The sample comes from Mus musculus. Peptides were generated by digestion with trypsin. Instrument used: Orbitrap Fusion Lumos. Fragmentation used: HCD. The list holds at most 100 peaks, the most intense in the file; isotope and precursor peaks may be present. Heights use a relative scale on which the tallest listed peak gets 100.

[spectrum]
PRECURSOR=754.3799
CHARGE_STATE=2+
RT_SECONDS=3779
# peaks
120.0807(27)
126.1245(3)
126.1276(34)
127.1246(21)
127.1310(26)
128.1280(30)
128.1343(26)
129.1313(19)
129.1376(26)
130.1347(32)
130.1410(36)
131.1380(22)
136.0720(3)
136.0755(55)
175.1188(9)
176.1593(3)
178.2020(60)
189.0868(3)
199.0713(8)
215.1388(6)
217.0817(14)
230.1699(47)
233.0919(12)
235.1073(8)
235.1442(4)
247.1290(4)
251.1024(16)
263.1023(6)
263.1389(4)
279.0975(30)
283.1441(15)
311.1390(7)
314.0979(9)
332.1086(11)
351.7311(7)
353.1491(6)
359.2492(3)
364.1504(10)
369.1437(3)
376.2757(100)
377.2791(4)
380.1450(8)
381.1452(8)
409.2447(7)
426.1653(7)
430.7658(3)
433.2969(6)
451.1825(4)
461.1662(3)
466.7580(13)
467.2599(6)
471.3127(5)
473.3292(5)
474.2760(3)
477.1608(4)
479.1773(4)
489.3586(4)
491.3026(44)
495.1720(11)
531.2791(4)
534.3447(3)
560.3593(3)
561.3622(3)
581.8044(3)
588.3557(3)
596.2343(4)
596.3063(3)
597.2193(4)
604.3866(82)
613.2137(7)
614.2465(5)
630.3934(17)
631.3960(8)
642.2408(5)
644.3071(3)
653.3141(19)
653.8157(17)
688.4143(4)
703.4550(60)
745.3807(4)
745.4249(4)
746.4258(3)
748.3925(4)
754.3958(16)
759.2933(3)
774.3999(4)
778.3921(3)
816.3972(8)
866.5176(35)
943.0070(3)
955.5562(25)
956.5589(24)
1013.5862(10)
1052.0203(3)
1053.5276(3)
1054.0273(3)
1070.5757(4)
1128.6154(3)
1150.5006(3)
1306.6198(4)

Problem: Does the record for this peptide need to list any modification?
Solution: Yes. To report: a TMT 6/10/11-plex tag on K10.

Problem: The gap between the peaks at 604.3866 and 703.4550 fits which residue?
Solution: For a gap of 99.0684, the match is valine (V), with residue mass 99.0684.

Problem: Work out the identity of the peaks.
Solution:
y_1: 376.2757
y_2: 491.3026
y_3: 604.3866
y_4: 703.4550
y_5: 866.5176
y_6: 1013.5862
y_7: 1128.6154
b_2: 279.0975
b_3: 380.1450
b_4: 495.1720
b_5: 642.2408
y_1-17: 359.2492
y_2-17: 474.2760
b_4-18: 477.1608
a_2: 251.1024
a_5: 614.2465
precursor-18^2+: 745.3807
internal-DT-28: 189.0868
internal-DT-18: 199.0713
internal-DT: 217.0817
internal-DF-28: 235.1073
internal-YV-28: 235.1442
internal-DF: 263.1023
internal-YV: 263.1389
internal-FY-28: 283.1441
internal-FY: 311.1390
internal-DTD-18: 314.0979
internal-DTD: 332.1086
internal-TDF: 364.1504
internal-DFY: 426.1653
internal-DTDF: 479.1773
Imm-F: 120.0807
Imm-Y: 136.0755
tag ion: 230.1699
reporter ion: 126.1245
reporter ion: 126.1276
reporter ion: 127.1246
reporter ion: 127.1310
reporter ion: 128.1280
reporter ion: 128.1343
reporter ion: 129.1313
reporter ion: 129.1376
reporter ion: 130.1347
reporter ion: 130.1410
reporter ion: 131.1380
y_1 M+1: 377.2791

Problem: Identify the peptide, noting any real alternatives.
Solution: {"YDTDFYVLDK[TMT6plex]": 0.99}

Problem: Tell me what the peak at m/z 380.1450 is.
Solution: The m/z 380.1450 peak is b_3, meaning the first 3 residues (YDT), charge 1+.

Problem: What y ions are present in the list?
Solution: y1, y2, y3, y4, y5, y6 and y7.

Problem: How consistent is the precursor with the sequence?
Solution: The m/z should be 754.3795 in theory, so the error is +0.5 ppm.